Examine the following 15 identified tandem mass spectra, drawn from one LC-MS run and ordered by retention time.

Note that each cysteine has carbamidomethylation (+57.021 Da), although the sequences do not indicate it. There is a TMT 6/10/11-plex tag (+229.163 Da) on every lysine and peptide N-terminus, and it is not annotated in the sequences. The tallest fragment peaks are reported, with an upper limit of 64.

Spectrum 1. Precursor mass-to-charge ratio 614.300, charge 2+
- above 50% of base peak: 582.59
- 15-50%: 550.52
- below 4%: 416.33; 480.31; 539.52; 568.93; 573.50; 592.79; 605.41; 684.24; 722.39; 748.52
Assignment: M[+15.9949]ELEAM[+15.9949]SR
Assignment confidence: high
Intensity explained: 1% | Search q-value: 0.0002 | Source protein: Dolichyl-diphosphooligosaccharide--protein glycosyltransferase subunit TMEM258 (TMEM258, P61165)
Assigned peaks: b4 = 748.52

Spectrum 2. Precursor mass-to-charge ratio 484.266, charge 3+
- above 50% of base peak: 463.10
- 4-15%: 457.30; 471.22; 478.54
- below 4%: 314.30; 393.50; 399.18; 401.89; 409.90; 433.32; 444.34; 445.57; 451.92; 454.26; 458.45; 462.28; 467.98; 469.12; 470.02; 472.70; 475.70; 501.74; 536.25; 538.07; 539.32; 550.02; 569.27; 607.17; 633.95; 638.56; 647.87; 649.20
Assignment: RAVVM[+15.9949]ISCNR
Assignment confidence: high
Intensity explained: 6% | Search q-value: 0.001 | Source protein: Cation-dependent mannose-6-phosphate receptor (M6PR, P20645)
Assigned peaks: y4 = 536.25; y5 = 649.20; b2 = 457.30; b5^2 = 401.89

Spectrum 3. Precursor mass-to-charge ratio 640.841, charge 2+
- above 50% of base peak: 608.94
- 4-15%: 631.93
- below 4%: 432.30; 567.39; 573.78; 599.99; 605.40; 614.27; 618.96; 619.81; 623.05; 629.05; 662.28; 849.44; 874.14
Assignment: LM[+15.9949]ETEISGR
Assignment confidence: high
Intensity explained: 4% | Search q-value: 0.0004 | Source protein: Neuron navigator 2 (NAV2, Q8IVL1)
Assigned peaks: parent-18^2 = 631.93

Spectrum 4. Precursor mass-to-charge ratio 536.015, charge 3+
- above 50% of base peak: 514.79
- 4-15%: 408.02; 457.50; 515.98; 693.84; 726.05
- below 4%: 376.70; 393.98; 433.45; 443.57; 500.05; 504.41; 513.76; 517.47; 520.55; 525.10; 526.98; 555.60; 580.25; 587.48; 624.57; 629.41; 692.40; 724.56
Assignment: GKAVVLM[+15.9949]GK
Assignment confidence: high
Intensity explained: 11% | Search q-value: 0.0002 | Source protein: Large ribosomal subunit protein uL10 (RPLP0, P05388)
Assigned peaks: y4 = 693.84; b4^2 = 408.02; b5^2 = 457.50

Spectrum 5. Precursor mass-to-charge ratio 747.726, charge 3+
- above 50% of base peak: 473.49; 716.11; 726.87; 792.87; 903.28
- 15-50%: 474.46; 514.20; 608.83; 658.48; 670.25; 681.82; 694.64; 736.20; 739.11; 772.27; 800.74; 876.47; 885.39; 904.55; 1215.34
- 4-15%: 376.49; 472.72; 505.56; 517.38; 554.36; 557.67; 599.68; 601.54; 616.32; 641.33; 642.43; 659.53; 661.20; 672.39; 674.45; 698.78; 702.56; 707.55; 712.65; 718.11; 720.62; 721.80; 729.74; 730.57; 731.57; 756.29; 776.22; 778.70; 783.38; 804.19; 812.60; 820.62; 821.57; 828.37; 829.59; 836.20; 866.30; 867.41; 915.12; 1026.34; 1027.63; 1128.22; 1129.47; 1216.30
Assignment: AGDPGEM[+15.9949]PQSPTGLGQPK
Assignment confidence: very high
Intensity explained: 47% | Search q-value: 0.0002 | Source protein: Bromodomain adjacent to zinc finger domain protein 2A (BAZ2A, Q9UIF9)
Assigned peaks: y2 = 473.49; y3 = 601.54; y4 = 658.48; y6 = 828.37; y9^2 = 557.67; y11^2 = 670.25; b6 = 756.29; b7 = 903.28; b10 = 1215.34; b12^2 = 707.55; b13^2 = 736.20; b14^2 = 792.87; y4-17 = 641.33; b13-18^2 = 726.87; b14-18^2 = 783.38; y2 iso1 = 474.46; y4 iso1 = 659.53; b10 iso1 = 1216.30

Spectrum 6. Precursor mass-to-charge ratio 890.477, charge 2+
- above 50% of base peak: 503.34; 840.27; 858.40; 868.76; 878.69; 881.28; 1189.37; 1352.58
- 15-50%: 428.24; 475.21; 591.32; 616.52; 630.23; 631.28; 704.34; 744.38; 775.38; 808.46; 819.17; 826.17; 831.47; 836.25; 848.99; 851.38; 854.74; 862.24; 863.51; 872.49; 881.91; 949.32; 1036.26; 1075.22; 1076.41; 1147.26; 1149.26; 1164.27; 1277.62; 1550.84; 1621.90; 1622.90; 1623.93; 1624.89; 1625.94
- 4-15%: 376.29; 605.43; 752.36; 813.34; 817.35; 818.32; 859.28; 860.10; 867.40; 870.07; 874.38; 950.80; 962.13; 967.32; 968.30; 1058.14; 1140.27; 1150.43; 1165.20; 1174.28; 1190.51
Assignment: GSEIQSSSALYPVGR
Assignment confidence: very high
Intensity explained: 39% | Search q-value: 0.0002 | Source protein: Histone-lysine N-methyltransferase 2A (KMT2A, Q03164)
Assigned peaks: y4 = 428.24; y5 = 591.32; y6 = 704.34; y7 = 775.38; y8 = 862.24; y9 = 949.32; y10 = 1036.26; y11 = 1164.27; y12 = 1277.62; b3 = 503.34; b5 = 744.38; b6 = 831.47; b9 = 1076.41; b10 = 1189.37; b11 = 1352.58; b6-18 = 813.34; a3 = 475.21; parent-18^2 = 881.28; y11 iso1 = 1165.20; b10 iso1 = 1190.51

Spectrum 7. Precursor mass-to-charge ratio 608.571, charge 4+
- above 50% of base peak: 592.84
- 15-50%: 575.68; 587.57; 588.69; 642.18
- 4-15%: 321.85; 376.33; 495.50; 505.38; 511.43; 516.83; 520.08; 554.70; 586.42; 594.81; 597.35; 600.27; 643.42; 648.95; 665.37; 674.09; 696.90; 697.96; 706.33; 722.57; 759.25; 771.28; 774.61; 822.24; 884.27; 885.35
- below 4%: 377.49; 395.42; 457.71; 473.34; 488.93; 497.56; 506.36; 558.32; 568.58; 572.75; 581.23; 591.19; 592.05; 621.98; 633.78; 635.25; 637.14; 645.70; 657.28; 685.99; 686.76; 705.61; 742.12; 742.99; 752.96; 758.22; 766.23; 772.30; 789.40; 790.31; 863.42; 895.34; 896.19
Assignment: VQEANIHQFM[+15.9949]AQFHEK
Assignment confidence: very high
Intensity explained: 32% | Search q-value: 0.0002 | Source protein: Ubiquitin conjugation factor E4 A (UBE4A, Q14139)
Assigned peaks: y1 = 376.33; y2 = 505.38; y4 = 789.40; y10^2 = 774.61; y10^3 = 516.83; b4 = 657.28; b5 = 771.28; b6 = 884.27; b7^2 = 511.43; b8^2 = 575.68; b9^2 = 648.95; y9-18^2 = 696.90; a3 = 558.32; y3 or y8^2 = 642.18; y1 iso1 = 377.49; y2 iso1 = 506.36; b5 iso1 = 772.30; y4 iso1 = 790.31; b6 iso1 = 885.35

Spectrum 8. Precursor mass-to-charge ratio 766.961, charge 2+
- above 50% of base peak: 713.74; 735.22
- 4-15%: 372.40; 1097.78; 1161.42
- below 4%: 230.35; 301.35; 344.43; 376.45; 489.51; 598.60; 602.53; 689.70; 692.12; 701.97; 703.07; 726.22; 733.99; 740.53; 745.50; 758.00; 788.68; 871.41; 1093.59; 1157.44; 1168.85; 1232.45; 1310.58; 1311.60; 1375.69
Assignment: AAPEM[+15.9949]VSLLK
Assignment confidence: high
Intensity explained: 8% | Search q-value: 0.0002 | Source protein: Glutaryl-CoA dehydrogenase, mitochondrial (GCDH, Q92947)
Assigned peaks: y1 = 376.45; y2 = 489.51; y4 = 689.70; b1 = 301.35; b2 = 372.40; b5 = 745.50; a2 = 344.43

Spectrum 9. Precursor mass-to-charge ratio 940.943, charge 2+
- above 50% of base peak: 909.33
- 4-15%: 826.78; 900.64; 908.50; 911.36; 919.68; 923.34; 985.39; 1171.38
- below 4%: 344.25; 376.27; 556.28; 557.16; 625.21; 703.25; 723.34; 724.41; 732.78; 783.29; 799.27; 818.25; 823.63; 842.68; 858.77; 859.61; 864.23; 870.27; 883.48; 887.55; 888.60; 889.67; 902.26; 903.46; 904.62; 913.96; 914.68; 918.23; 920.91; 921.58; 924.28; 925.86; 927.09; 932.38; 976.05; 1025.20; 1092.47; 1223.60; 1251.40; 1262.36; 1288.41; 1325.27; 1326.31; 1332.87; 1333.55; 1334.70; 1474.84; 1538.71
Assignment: NPDNEFANM[+15.9949]WIER
Assignment confidence: high
Intensity explained: 3% | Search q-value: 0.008 | Source protein: Dedicator of cytokinesis protein 1 (DOCK1, Q14185)
Assigned peaks: y6 = 864.23; b1 = 344.25; b3 = 556.28

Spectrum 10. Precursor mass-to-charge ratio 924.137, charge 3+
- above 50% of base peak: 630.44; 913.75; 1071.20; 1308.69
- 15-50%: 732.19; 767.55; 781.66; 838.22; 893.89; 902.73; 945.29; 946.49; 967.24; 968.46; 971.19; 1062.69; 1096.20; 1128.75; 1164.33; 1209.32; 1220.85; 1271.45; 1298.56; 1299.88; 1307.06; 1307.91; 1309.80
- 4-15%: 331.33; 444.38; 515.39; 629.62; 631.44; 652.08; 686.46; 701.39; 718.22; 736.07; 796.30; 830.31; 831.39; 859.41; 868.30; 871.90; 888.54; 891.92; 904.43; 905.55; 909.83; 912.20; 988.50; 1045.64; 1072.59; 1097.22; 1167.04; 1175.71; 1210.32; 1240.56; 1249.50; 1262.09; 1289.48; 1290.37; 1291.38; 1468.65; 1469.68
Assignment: TLADAEDKCVIEGNNCTFVR
Assignment confidence: very high
Intensity explained: 71% | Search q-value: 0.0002 | Source protein: Poly(A) RNA polymerase, mitochondrial (MTPAP, Q9NVV4)
Assigned peaks: y6 = 796.30; y8 = 967.24; y9 = 1096.20; y10 = 1209.32; y11 = 1308.69; y12 = 1468.65; y13^2 = 913.75; y14^2 = 971.19; y16^2 = 1071.20; y17^2 = 1128.75; y18^2 = 1164.33; y19^2 = 1220.85; b2 = 444.38; b3 = 515.39; b4 = 630.44; b5 = 701.39; b6 = 830.31; b7 = 945.29; b8^2 = 652.08; b9^2 = 732.19; b10^2 = 781.66; b11^2 = 838.22; b12^2 = 902.73; b17^2 = 1175.71; b18^2 = 1249.50; b19^2 = 1298.56; y13-18^2 = 904.43; b19-18^2 = 1289.48; b12-17^2 or b12-18^2 = 893.89; b4 iso1 = 631.44; b6 iso1 = 831.39; b7 iso1 = 946.49; y9 iso1 = 1097.22; y10 iso1 = 1210.32; y11 iso1 = 1309.80

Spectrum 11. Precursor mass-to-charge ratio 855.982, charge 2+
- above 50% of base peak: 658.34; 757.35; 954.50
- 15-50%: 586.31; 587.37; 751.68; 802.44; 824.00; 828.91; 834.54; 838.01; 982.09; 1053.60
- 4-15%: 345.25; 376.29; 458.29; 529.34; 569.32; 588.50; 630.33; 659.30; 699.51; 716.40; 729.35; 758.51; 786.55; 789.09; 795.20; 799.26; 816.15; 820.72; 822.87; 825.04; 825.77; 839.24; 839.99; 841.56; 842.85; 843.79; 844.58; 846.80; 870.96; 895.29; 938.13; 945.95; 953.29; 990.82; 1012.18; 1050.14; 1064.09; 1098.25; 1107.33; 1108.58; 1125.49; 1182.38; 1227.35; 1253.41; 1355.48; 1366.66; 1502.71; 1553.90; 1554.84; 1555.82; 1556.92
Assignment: DLAEVPASIPVNTR
Assignment confidence: very high
Intensity explained: 45% | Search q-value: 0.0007 | Source protein: Leucine-rich repeat-containing protein 4B (LRRC4B, Q9NT99)
Assigned peaks: y5 = 586.31; y6 = 699.51; y7 = 786.55; y9 = 954.50; y10 = 1053.60; y13 = 1366.66; b1 = 345.25; b2 = 458.29; b3 = 529.34; b4 = 658.34; b5 = 757.35; b9 = 1125.49; y5-17 = 569.32; b9-17 = 1108.58; a4 = 630.33; a5 = 729.35; parent-18^2 = 846.80; b4 iso1 = 659.30; b5 iso1 = 758.51

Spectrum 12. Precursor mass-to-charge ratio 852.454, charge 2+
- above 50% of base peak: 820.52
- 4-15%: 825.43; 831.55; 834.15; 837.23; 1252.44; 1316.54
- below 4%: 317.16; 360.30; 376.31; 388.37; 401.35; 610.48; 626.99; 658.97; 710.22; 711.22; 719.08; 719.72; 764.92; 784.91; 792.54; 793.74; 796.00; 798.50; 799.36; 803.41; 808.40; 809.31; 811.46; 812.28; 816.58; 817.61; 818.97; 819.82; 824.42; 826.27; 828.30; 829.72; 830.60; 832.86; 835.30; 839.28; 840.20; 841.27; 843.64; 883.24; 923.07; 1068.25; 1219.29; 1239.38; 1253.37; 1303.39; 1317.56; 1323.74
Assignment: SAPPPM[+15.9949]NFTDLLR
Assignment confidence: high
Intensity explained: 11% | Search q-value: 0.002 | Source protein: Protein SPT2 homolog (SPTY2D1, Q68D10)
Assigned peaks: y3 = 401.35; y11 = 1316.54; y11^2 = 658.97; b2 = 388.37; a6 = 798.50; parent-18^2 = 843.64; y11 iso1 = 1317.56

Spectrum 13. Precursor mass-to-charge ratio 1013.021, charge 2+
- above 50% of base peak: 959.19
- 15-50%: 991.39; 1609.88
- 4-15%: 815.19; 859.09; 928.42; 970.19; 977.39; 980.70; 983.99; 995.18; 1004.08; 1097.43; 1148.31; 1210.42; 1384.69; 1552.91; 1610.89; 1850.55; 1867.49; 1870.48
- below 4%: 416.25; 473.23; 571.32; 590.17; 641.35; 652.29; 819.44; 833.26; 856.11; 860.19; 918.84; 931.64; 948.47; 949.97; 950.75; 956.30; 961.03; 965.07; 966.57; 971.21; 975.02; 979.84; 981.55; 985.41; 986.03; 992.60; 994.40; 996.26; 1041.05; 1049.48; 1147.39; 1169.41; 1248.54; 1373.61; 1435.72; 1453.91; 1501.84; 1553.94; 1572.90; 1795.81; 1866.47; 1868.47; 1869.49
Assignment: WGPASQQILYQAYDR
Assignment confidence: very high
Intensity explained: 29% | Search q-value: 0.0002 | Source protein: Hepatocyte nuclear factor 1-beta (HNF1B, P35680)
Assigned peaks: y5 = 652.29; y6 = 815.19; y7 = 928.42; y9 = 1169.41; y11 = 1384.69; y13 = 1552.91; y14 = 1609.88; b1 = 416.25; b2 = 473.23; b4 = 641.35; b8 = 1097.43; b9 = 1210.42; b10 = 1373.61; b11 = 1501.84; b12 = 1572.90; b14 = 1850.55; parent-18^2 = 1004.08; y13 iso1 = 1553.94; y14 iso1 = 1610.89

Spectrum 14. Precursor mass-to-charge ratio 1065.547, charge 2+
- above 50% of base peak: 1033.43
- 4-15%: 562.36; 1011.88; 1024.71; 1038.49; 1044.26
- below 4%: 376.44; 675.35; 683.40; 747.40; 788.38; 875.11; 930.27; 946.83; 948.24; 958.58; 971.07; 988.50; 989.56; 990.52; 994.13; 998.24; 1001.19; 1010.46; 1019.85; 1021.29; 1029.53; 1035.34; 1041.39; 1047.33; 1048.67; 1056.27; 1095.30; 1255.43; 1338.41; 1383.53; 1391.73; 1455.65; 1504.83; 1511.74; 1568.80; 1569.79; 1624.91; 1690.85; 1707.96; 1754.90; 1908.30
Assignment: EM[+15.9949]LQQCFCIIGEK
Assignment confidence: high
Intensity explained: 10% | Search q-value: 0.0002 | Source protein: Caspase activity and apoptosis inhibitor 1 (CAAP1, Q9H8G2)
Assigned peaks: y3 = 562.36; y4 = 675.35; y8 = 1255.43; y9 = 1383.53; b6 = 1035.34; b10 = 1568.80; b10 iso1 = 1569.79

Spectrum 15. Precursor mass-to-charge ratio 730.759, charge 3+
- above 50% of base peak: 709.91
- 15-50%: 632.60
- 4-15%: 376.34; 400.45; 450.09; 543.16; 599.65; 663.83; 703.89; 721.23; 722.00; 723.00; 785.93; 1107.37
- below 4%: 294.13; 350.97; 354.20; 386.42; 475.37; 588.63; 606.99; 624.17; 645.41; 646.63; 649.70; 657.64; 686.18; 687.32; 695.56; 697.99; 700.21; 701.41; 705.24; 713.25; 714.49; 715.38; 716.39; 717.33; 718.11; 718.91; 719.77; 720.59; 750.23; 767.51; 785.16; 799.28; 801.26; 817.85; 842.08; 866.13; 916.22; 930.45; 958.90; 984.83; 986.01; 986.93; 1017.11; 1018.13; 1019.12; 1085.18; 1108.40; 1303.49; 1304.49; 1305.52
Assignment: KLVVGELQDELM[+15.9949]SVR
Assignment confidence: high
Intensity explained: 12% | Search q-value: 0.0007 | Source protein: EVI5-like protein (EVI5L, Q96CN4)
Assigned peaks: y6 = 750.23; b2^2 = 350.97; b3^2 = 400.45; b4^2 = 450.09; b6^2 = 543.16; b7^2 = 599.65; b9^2 = 721.23

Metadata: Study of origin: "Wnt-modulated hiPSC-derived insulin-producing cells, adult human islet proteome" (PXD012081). Sample organism: Homo sapiens. Sample conditions: run type: fraction series; material: hiPSC-derived pancreatic endocrine cells and adult pancreatic islets (mixed in TMT pool); extract: basic pH reversed-phase peptide fraction. The protease used was trypsin. Mass spectrometer: Orbitrap Fusion. Fragmentation method: CID. Expect fragment mass errors of up to 0.5 m/z.